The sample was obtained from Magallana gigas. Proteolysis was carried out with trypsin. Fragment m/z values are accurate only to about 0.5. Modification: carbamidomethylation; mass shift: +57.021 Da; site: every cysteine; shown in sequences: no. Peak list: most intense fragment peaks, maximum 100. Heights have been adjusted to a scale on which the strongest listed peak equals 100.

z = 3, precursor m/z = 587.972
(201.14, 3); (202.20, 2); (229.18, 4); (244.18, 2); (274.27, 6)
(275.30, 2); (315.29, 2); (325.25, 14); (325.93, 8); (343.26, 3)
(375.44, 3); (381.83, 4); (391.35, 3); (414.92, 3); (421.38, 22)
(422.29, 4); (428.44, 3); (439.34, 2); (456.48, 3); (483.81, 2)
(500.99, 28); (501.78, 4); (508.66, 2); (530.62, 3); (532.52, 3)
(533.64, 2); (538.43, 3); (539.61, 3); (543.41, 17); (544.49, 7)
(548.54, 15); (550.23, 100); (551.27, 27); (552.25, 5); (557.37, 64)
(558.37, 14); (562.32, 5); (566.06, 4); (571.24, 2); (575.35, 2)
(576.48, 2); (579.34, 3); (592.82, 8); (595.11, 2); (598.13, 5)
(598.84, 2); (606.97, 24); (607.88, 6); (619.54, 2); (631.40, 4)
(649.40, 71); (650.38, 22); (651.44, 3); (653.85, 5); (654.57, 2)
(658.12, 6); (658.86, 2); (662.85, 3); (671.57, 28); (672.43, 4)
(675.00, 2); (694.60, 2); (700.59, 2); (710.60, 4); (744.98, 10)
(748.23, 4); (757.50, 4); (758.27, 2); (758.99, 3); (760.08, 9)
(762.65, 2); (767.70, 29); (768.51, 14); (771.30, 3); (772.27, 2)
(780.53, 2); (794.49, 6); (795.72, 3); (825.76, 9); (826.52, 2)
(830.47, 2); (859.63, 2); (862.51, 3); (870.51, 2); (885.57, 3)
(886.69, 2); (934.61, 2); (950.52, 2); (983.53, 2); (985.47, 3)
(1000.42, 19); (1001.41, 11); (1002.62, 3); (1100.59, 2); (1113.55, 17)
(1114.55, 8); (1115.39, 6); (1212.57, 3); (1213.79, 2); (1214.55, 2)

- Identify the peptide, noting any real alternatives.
  * LDNIKDEGDIVEFVR (confidence 99%)

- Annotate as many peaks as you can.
  a2 = 201.14 | b2 = 229.18 | y2 = 274.27 | y5++ or b3-H2O = 325.25 | b3 = 343.26 | y3 = 421.38 | y3 M+1 = 422.29 | b9++ = 500.99 | b10-H2O++ = 548.54 | y4 = 550.23 | y4 M+1 = 551.27 | b10++ = 557.37 | b11++ = 606.97 | y5-H2O = 631.40 | y5 = 649.40 | y5 M+1 = 650.38 | y11++ = 653.85 | b12++ = 671.57 | b13++ = 744.98 | y13++ = 767.70 | b14++ = 794.49 | b8 = 885.57 | b8 M+1 = 886.69 | y8 = 934.61 | b9 = 1000.42 | b9 M+1 = 1001.41 | b10 = 1113.55 | b10 M+1 = 1114.55 | b11 = 1212.57